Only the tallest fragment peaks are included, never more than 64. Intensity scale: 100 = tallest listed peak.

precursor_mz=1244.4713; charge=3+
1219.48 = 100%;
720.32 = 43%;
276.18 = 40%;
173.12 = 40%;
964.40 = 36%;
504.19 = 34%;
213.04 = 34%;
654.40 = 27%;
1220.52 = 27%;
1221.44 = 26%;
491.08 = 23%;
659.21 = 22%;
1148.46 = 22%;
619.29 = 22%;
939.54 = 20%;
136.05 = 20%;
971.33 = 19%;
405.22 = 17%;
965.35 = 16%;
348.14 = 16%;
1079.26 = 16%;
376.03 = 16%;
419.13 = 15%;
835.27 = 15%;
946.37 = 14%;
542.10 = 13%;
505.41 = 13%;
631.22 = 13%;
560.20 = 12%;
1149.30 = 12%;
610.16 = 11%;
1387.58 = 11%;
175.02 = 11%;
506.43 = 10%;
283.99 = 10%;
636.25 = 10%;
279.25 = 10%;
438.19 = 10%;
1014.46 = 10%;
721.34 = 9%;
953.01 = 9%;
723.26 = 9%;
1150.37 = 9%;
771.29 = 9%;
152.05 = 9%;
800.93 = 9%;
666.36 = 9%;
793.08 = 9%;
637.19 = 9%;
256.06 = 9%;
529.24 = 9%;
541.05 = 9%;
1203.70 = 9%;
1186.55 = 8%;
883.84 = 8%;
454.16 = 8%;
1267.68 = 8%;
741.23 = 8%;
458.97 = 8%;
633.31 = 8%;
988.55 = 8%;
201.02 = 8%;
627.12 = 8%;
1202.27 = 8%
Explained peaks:
y11-H3PO4: 1219.48
y6: 720.32
y2: 276.18
a2: 173.12
y8: 964.40
y4: 504.19
b6: 654.40
y11-H3PO4 13C: 1220.52
y11++: 659.21
y10-H3PO4: 1148.46
y5: 619.29
imm(Y): 136.05
b9: 971.33
y3: 405.22
y8 13C: 965.35
y9: 1079.26
y7: 835.27
y8-H2O: 946.37
y10-H3PO4 13C: 1149.30
a13: 1387.58
y1: 175.02
b6-H2O: 636.25
y6 13C: 721.34
b7-H2O: 723.26
y14-H3PO4++: 800.93
b11: 1186.55
b7: 741.23
y17-H3PO4++: 988.55
b2: 201.02
Assignment: TVSTQHSTESQDNDQPDYDS[Phospho]VAS[Phospho]DEDTDVETR
Estimated probability: 70%
Competing matches: TVSTQHSTES[Phospho]QDNDQPDYDSVAS[Phospho]DEDTDVETR (15%); TVSTQHSTESQDNDQPDY[Phospho]DSVAS[Phospho]DEDTDVETR (10%)
Source protein: ARF GTPase-activating protein GIT2 (Git2, Q9JLQ2)
Residues: 374-405
Neutral mass: 3730.392 Da

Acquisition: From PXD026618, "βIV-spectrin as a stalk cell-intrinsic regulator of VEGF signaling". The sample material stems from Mus musculus. Conditions of this sample: material: endothelial cells; extract: phosphopeptide enrichment, TiO2. Instrument for these spectra: Orbitrap Fusion Lumos. Fragment masses are of low resolution, good to about 0.5 m/z.